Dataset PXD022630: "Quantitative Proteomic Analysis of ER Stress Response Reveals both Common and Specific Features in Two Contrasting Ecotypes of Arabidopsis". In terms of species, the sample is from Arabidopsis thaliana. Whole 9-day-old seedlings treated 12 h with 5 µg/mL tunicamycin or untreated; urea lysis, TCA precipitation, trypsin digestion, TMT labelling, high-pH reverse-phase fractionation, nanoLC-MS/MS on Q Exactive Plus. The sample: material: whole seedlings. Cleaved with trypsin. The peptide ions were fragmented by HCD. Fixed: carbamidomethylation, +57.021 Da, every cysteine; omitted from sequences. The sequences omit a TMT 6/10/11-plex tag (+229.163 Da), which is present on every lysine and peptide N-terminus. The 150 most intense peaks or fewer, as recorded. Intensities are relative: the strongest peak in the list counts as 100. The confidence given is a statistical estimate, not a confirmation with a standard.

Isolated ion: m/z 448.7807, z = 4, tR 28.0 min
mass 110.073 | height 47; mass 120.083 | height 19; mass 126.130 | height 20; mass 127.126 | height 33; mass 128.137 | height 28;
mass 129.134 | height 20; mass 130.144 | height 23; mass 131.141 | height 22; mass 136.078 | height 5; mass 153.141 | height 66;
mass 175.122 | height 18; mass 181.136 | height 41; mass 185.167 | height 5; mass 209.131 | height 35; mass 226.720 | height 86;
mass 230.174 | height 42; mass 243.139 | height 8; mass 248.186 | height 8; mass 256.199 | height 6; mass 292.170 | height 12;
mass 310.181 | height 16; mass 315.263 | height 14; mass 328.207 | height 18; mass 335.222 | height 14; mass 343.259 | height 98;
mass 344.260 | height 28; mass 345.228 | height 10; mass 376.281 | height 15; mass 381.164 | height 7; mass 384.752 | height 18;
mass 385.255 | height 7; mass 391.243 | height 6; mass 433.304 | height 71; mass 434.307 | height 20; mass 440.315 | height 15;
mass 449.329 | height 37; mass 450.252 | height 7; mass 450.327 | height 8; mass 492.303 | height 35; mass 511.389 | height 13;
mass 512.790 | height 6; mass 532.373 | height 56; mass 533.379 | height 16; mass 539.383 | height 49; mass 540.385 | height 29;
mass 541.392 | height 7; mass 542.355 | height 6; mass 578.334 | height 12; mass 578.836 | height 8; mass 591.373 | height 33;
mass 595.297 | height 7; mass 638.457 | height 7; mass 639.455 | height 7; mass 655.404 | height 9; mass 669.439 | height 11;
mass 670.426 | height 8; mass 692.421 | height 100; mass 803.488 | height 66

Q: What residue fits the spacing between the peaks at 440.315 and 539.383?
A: The gap equals 99.068 and corresponds to valine (V), which has a residue mass of 99.068.

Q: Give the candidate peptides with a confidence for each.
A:
1. IPVVLENEHVGK (0.99)

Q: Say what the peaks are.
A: 110.07 is immonium H, 126.13 is reporter ion, 127.13 is reporter ion, 128.14 is reporter ion, 129.13 is reporter ion, 130.14 is reporter ion, 131.14 is reporter ion, 230.17 is intact tag, 315.26 is a1, 335.22 is y4^2, 343.26 is b1, 344.26 is b1 M+1, 376.28 is y1, 381.16 is internal-NEH, 433.30 is y2, 434.31 is y2 M+1, 440.32 is b2, 511.39 is a3, 532.37 is y3, 533.38 is y3 M+1, 539.38 is b3, 540.39 is b3 M+1, 541.39 is b3 M+2, 638.46 is b4, 669.44 is y4

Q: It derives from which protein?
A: Protein HOTHEAD (HTH, Q9S746), residues 318 to 329 (not unique: other genes encoding it, 3).

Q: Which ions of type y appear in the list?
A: y1, y2, y3 and y4.

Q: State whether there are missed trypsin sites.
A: No missed cleavages.

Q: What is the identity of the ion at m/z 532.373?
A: For m/z 532.373, the assignment is y3: the last 3 residues (VGK), charge 1+.